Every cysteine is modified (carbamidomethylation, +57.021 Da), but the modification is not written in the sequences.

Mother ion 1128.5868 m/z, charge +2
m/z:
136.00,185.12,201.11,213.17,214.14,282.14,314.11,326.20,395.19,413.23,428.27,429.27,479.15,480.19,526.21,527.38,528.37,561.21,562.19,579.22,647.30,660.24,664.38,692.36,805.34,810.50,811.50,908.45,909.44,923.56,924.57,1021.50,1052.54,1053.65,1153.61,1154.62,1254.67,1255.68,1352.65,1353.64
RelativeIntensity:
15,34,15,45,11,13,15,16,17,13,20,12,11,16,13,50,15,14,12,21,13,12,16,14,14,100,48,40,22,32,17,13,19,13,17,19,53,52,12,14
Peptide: VLLSYDNVTTELPSVVS[+79.9663]LVK
Probability: 98%
PTMs: phosphorylation on S17
Monoisotopic mass: 2255.1702 Da
Precursor mass error: -4.9 ppm
Intensity explained: 72%
Cleavages seen: 8 of 19
Protein: Protein REVEILLE 8 (RVE8, Q8RWU3)
Species: Arabidopsis thaliana
Neutral mass: 2255.159 Da
Interpreted peaks:
m/z 526.21: y4+
m/z 908.45: y8+
m/z 1021.50: y9+
m/z 1352.65: y12+
m/z 213.17: b2+
m/z 326.20: b3+
m/z 413.23: b4+
m/z 805.34: b7+
m/z 428.27: y4-H3PO4+
m/z 527.38: y5-H3PO4+
m/z 810.50: y8-H3PO4+
m/z 923.56: y9-H3PO4+
m/z 1052.54: y10-H3PO4+
m/z 1153.61: y11-H3PO4+
m/z 1254.67: y12-H3PO4+
m/z 1353.64: y13-H3PO4+
m/z 395.19: b4-H2O+
m/z 185.12: a2+
m/z 136.00: imm Y
m/z 528.37: y5-H3PO4+ M+1
m/z 909.44: y8+ M+1
m/z 924.57: y9-H3PO4+ M+1
m/z 1053.65: y10-H3PO4+ M+1
m/z 1255.68: y12-H3PO4+ M+1

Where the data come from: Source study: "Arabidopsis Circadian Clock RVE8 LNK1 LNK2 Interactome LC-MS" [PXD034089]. The sample was prepared from Arabidopsis thaliana. Conditions of this sample: material: seedlings; medium: half-strength Murashige and Skoog agar with 1% sucrose; setting: 12 h light:12 h dark, 22 °C. These spectra were measured on Orbitrap Fusion Lumos. Fragments were measured at unit resolution, so match them within 0.5 m/z.